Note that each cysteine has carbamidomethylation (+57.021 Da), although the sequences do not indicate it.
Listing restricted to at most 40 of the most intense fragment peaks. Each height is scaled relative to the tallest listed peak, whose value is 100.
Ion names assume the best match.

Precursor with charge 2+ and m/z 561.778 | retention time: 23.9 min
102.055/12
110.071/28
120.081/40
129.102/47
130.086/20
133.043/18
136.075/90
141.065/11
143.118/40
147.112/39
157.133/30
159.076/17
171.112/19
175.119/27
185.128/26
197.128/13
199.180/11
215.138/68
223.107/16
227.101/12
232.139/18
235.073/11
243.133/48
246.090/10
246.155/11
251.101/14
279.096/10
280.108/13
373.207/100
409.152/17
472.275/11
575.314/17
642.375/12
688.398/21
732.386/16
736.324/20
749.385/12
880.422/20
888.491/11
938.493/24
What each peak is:
Imm-E	102.055
y1-H2O	129.102
y1-NH3	130.086
Imm-Y	136.075
y1	147.112
int. VP	197.128
a2	215.138
int. PE	227.101
b2	243.133
int. MN	246.090
y3	373.207
int. MNY	409.152
y4	472.275
y6	749.385
y7	880.422
Ranked matches: {"LEMNYVPEK": "strong, 85%", "something else": "very weak, 15%"}
Modifications: none | Calculated monoisotopic mass: 1121.5427 Da | Explained intensity: 52% | Backbone bonds with an ion: 5 of 8 | Measured neutral mass: 1121.541 Da | Residues whose order the peaks leave open: L1-E2, N4-Y5, P7-E8

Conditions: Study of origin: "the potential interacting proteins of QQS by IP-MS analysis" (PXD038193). The origin of the sample is Arabidopsis thaliana. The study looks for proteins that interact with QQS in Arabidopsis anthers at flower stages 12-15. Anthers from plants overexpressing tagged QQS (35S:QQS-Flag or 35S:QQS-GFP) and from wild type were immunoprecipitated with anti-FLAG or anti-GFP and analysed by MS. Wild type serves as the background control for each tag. Experimental condition: material: anthers; time: flower stage 12-15; genotype: QQS overexpression (35S:QQS-Flag); extract: anti-FLAG immunoprecipitation. The digestion used trypsin. The measurements used LTQ as the mass spectrometer and HCD for fragmentation.